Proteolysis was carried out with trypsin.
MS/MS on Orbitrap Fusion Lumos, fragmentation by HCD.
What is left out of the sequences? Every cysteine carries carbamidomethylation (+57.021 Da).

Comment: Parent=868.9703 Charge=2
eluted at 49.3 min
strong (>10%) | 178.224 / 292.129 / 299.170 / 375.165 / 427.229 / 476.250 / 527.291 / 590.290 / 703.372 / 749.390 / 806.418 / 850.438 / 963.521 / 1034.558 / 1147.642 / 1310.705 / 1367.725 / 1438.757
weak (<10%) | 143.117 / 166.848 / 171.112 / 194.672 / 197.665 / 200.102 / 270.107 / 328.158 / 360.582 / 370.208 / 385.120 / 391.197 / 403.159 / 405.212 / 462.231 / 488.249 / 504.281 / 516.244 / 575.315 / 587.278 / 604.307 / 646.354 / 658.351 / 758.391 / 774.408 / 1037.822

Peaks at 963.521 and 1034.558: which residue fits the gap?
Spacing 71.037 -> alanine (A), residue mass 71.037.

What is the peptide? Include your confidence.
VAQAGYLAITPNLYSR
ID confidence: firm

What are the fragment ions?
m/z 749.390: y6
m/z 850.438: y7 +T
m/z 963.521: y8 +I
m/z 1034.558: y9 +A
m/z 1147.642: y10 +L
m/z 1310.705: y11 +Y
m/z 1367.725: y12 +G
m/z 1438.757: y13 +A
m/z 171.112: b2 +VA
m/z 299.170: b3 +Q
m/z 370.208: b4 +A
m/z 427.229: b5 +G
m/z 590.290: b6 +Y
m/z 703.372: b7 +L
m/z 774.408: b8 +A
m/z 143.117: a2
m/z 200.102: internal AQ
m/z 292.129: internal AGY
m/z 328.158: internal AQAG
m/z 391.197: internal NLY
m/z 405.212: internal AGYL
m/z 488.249: internal PNLY

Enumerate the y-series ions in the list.
y6, y7, y8, y9, y10, y11, y12 and y13.